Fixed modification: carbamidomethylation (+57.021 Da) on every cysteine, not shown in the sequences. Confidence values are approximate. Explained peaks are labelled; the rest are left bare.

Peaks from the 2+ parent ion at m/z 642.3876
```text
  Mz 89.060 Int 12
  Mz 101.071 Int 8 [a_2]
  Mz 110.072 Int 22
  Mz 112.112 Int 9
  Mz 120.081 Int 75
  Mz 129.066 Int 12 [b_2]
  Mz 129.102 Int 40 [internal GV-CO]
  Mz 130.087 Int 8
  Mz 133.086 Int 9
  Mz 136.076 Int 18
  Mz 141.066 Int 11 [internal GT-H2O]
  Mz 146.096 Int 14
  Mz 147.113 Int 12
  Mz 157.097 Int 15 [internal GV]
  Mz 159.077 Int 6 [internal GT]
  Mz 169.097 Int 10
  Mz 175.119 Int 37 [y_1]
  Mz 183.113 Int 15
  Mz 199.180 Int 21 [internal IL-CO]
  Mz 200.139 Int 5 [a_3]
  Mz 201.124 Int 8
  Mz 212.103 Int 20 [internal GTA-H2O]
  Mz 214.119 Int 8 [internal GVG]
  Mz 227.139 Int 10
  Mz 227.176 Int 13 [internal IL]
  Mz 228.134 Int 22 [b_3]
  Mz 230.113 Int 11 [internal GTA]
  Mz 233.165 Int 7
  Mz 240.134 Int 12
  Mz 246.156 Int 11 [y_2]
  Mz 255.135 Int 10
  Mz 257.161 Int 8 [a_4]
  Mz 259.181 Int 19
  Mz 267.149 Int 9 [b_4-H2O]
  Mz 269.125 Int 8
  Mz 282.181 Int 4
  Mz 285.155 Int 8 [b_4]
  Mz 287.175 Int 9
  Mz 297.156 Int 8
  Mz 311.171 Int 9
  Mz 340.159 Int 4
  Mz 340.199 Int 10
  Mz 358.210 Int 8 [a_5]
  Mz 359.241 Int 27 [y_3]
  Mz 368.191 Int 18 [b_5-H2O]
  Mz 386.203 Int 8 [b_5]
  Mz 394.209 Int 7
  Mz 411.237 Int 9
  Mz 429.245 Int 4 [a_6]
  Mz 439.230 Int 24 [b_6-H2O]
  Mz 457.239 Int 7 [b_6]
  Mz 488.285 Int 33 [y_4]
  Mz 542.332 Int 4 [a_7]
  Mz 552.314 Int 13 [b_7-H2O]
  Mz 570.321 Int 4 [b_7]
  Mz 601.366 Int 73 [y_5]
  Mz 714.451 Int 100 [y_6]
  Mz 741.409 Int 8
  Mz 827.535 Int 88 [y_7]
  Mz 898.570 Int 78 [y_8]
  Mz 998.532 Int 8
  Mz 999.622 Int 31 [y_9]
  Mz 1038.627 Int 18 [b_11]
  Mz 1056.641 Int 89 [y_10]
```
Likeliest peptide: AGVGTAILLELAR
Chance of being right: 99%
Mass error: -0.2 ppm
Intensity explained: 72%
Backbone bonds with an ion: 11 of 12
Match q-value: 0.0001
Order not fixed by the main ion series: A1-G2

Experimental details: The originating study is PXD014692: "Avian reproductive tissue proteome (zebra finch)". Taxon: Taeniopygia guttata. The study characterises the germline-restricted chromosome (GRC) of the zebra finch and tests whether GRC-linked gene paralogs are translated. Testes from seven males and ovaries from two females were analysed by gel-fractionated shotgun proteomics, searching for peptides specific to GRC-linked versus autosomal paralogs. Peptides were generated by digestion with trypsin. MS instrument: Q Exactive | fragmentation: HCD.